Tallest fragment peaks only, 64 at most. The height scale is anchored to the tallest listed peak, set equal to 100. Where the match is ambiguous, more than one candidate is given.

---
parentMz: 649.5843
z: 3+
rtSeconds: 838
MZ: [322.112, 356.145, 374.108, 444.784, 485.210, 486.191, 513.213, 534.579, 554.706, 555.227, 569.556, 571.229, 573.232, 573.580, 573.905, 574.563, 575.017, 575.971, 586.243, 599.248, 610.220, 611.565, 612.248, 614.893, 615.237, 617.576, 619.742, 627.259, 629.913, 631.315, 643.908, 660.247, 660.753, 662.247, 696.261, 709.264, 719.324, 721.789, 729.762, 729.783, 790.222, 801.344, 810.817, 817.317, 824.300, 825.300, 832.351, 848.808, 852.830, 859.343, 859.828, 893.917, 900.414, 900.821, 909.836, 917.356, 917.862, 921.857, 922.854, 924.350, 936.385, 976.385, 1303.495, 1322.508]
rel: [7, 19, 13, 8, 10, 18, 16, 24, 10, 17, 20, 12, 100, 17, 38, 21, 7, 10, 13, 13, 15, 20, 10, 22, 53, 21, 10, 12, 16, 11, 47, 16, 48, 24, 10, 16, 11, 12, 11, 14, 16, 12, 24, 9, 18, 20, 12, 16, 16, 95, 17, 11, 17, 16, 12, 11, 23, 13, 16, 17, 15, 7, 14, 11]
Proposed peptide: NDPYHPDHFN[Deamidated]C[Carbamidomethyl]ANC[Carbamidomethyl]GK 85%; else other 15%
PTMs: deamidation on N10, carbamidomethylation on C11 and carbamidomethylation on C14; Chemical formula: C81H111N25O28S2; Calculated mass: 1945.7472 Da; Precursor mass error: -8.3 ppm; Bond coverage: 7 of 15; Protein match: LIM and senescent cell antigen-like-containing domain protein 1 (LIMS1, P48059); Residues: 151-166; Protein's organism: Homo sapiens; Observed mass: 1945.731 Da; Order taken from the database: N1-D2, Y4-H5, P6-H8, C11-G15
Labelled peaks: 486.191 y8(2+); 573.232 y14(3+); 610.220 b5-NH3; 619.742 b10(2+); 627.259 b5; 643.908 p-NH3(3+); 660.753 y11(2+); 709.264 y6; 810.817 y13(2+); 824.300 y7; 859.343 y14(2+); 900.821 b15(2+); 976.385 b8; 1303.495 y11-NH3

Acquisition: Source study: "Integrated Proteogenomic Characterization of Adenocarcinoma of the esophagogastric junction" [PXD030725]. Sample origin: Homo sapiens. Sample conditions: material: esophagogastric junction tissue. The proteins underwent trypsin digestion. The instrument was autoflex.